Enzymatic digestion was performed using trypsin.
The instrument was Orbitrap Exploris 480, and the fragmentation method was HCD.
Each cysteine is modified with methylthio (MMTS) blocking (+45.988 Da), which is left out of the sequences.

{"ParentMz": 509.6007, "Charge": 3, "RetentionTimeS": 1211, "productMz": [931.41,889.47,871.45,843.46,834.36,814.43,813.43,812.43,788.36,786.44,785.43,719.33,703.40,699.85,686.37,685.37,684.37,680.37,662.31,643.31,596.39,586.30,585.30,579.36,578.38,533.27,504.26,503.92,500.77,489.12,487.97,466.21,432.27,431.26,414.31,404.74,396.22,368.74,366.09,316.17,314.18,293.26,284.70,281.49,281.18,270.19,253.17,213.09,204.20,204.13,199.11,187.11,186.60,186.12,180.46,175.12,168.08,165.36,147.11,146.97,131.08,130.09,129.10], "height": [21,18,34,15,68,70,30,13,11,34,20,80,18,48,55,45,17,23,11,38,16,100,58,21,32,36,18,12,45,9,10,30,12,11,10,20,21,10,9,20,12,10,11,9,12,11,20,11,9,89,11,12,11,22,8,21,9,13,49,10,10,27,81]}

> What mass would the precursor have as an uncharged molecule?
Computed: 1525.780 Da. Method: (m/z − 1.00728) × 3.

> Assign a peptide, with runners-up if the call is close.
KIRPTPN[Deamidated]GETQER
Assignment confidence: 99%

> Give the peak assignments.
y6: 719.33
y7: 834.36
y12^2+: 699.85
y11^2+: 643.31
y4: 533.27
b5-H2O: 578.38
y8^2+: 466.21
y1: 175.12
b5-NH3: 579.36
b7-NH3^2+: 396.22
y8: 931.41
b7^2+: 404.74
parent-NH3^3+ 13C: 504.26
b5: 596.39
parent-NH3^3+: 503.92
y5: 662.31

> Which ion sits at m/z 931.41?
The ion at m/z 931.41 is y8, corresponding to the last 8 residues (PNGETQER), charge 1+.

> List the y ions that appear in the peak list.
y1, y4, y5, y6, y7, y8, y11 and y12.

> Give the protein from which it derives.
HVA22-like protein (Mp_1g15330, A0AAF6AQF4), residues 157 to 169.